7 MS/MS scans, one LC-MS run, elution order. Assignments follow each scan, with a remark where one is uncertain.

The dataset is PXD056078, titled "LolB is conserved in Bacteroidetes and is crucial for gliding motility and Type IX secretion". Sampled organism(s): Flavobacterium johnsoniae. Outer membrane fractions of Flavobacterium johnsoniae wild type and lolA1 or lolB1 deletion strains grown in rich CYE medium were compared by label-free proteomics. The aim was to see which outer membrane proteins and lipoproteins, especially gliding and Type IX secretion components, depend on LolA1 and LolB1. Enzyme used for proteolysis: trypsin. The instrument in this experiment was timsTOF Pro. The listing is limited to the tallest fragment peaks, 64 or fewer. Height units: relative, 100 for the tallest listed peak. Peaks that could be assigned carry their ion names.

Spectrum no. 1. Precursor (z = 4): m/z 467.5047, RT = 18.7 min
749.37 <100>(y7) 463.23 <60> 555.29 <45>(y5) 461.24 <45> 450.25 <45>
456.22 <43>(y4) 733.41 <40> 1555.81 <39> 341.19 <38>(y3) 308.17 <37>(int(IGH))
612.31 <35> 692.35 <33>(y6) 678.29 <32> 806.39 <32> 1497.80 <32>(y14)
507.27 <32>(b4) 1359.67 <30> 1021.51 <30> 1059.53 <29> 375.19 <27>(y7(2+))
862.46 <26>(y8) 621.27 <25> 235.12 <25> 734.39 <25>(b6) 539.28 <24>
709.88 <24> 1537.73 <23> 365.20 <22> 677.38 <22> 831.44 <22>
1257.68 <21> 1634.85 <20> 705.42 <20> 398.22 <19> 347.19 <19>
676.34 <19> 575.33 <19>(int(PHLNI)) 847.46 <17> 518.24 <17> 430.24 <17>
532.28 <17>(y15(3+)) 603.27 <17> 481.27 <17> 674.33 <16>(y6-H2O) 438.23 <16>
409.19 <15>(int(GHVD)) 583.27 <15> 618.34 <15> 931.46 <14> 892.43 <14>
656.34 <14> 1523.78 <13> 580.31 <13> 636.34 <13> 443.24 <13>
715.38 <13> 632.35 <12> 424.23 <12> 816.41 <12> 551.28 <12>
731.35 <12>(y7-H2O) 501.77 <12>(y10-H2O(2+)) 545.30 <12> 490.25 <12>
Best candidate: SK(+57.02)PHLNIGTIGHVDHGK (0.10); alternatively SKPH(+57.02)LNIGTIGHVDHGK (0.10); alternatively SKPHLNIGTIGH(+57.02)VDHGK (0.05)
The doubt is over which residue is modified.

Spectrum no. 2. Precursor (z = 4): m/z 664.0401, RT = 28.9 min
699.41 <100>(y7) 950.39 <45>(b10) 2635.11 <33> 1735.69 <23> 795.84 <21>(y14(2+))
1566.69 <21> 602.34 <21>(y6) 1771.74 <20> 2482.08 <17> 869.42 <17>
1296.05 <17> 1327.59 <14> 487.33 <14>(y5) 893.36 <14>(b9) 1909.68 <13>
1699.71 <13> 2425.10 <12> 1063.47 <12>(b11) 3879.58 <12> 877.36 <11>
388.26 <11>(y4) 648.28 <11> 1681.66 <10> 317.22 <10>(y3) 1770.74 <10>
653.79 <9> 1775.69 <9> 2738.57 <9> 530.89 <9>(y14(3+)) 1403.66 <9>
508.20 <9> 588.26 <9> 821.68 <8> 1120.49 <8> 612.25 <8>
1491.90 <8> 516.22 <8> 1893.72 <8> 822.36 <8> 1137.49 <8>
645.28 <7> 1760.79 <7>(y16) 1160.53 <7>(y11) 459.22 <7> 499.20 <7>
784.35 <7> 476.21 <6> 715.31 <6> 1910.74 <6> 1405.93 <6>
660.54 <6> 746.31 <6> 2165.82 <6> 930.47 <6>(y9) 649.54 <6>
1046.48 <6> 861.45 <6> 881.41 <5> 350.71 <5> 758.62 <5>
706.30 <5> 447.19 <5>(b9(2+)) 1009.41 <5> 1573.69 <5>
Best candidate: FGGKDTDGDGIYDKDDAC(+57.02)PDVAGLK and an aluminium ion in place of three protons (+23.958 Da), position not fixed by the fragments (0.40)

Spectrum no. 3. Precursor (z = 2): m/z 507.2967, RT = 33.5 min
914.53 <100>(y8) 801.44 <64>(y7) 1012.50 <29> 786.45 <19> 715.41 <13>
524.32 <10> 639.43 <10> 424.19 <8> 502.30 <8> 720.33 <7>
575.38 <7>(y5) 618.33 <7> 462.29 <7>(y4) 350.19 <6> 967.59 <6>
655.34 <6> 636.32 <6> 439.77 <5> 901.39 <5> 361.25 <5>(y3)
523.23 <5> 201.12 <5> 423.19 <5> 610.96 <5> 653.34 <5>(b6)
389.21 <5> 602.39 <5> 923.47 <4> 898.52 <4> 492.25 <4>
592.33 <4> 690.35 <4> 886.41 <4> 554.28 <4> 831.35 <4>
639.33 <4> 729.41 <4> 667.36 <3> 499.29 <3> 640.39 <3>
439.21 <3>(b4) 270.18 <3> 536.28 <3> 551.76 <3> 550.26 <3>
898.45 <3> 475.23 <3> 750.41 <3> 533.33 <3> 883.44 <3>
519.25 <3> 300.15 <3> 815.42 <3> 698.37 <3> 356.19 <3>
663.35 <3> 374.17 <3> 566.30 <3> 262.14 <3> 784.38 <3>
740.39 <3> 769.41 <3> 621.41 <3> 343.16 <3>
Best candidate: VLD(-18.01)ELTLTK (0.55); alternatively VLDE(-18.01)LTLTK (0.35)
The doubt is over which residue is modified.
From protein: Keratin, type I cytoskeletal 10 (KRT10, P13645)
Organism: Homo sapiens

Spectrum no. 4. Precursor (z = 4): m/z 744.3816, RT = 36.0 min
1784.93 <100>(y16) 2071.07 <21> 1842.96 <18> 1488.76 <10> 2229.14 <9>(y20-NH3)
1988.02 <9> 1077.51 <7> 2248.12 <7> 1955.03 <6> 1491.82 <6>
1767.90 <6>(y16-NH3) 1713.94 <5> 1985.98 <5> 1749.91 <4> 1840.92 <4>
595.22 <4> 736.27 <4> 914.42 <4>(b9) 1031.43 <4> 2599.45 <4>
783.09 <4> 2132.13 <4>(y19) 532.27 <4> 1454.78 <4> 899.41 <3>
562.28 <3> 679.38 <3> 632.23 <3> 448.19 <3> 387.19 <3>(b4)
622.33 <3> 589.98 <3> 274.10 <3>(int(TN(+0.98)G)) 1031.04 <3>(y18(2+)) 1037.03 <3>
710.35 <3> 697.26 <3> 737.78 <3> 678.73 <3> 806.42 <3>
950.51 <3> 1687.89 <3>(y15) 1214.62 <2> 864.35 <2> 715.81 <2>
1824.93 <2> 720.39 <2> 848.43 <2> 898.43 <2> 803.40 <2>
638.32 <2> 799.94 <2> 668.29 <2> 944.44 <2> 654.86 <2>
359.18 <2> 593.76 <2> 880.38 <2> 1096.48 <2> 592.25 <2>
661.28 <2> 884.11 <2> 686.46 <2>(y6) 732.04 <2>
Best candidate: LTN(+0.98)GNEVNAYIPGEGHNLQEHSIVLVR (0.50); alternatively LTNGNEVN(+0.98)AYIPGEGHNLQEHSIVLVR (0.05)
The doubt is over which residue is modified.

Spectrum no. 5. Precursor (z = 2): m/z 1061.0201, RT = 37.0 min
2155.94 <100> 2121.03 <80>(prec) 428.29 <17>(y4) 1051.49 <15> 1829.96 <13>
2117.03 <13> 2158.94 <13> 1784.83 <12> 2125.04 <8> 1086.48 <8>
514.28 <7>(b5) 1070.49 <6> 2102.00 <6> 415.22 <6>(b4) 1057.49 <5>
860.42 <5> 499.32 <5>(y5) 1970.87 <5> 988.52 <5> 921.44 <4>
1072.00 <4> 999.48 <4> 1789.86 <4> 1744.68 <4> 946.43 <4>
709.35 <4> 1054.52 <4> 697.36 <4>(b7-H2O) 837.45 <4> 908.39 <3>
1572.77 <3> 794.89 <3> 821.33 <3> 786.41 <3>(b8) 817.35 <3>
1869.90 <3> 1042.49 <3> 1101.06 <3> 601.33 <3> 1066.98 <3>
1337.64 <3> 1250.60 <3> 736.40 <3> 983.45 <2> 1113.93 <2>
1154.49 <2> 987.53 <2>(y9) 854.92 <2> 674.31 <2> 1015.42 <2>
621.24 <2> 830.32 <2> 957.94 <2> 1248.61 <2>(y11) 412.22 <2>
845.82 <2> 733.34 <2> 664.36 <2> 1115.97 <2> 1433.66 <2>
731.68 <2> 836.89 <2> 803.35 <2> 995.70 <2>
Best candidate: SDLVVSNASC(+57.02)TTNC(+57.02)LAPLAK (0.90)
Calculated mass: 2120.0242 Da
Mass error: +0.7 ppm
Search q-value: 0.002
Order not fixed by the main ion series: S1-V4, S6-A8, C10-T11, T12-L15, P17-K20

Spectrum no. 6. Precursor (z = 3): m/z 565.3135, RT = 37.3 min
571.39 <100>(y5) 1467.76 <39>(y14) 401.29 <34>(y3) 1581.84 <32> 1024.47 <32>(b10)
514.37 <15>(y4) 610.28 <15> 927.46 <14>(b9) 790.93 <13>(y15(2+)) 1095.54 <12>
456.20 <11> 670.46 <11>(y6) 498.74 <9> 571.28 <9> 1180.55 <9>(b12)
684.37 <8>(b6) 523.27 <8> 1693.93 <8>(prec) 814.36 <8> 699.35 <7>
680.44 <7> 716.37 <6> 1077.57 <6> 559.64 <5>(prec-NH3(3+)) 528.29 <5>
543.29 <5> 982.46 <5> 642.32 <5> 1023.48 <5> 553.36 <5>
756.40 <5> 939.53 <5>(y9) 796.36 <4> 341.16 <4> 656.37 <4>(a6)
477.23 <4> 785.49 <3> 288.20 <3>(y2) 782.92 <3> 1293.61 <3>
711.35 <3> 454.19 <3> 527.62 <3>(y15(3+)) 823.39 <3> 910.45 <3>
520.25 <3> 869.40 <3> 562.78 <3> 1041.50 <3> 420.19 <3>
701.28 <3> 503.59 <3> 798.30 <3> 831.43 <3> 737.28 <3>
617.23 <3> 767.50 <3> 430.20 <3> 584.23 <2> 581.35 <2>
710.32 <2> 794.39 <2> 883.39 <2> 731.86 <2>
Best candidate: ILDRGEAGDN(-17.03)VGLLLR (0.75)

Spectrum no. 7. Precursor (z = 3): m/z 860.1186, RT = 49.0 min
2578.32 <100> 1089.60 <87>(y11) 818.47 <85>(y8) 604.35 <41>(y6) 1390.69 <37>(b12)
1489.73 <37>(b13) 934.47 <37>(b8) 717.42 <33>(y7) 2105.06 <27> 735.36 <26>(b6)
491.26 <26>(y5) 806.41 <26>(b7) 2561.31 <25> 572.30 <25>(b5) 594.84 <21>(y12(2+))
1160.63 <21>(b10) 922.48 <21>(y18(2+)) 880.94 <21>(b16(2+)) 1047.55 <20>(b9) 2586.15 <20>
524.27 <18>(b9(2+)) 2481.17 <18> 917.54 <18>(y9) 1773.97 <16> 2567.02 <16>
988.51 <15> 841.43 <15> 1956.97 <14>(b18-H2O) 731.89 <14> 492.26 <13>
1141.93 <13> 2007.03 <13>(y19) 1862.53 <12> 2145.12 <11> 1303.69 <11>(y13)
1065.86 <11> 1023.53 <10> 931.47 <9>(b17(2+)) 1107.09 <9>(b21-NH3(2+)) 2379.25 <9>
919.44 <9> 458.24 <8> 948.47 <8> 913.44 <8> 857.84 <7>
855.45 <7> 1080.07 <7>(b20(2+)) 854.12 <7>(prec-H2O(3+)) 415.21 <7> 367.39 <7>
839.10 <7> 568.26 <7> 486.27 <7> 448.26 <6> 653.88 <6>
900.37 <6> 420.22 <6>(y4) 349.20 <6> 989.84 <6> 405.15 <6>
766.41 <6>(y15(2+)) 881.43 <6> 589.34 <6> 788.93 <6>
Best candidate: SNKEIYAQLIDDVN(+0.98)GVTILAASSR (0.95)
Calculated mass: 2577.3286 Da
Mass error: +2.1 ppm
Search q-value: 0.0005
From protein: Large ribosomal subunit protein uL18 (rplR, A0A1J7CP06)
Organism: Flavobacterium johnsoniae
Order not fixed by the main ion series: S1-I5, N14-G15, A21-R24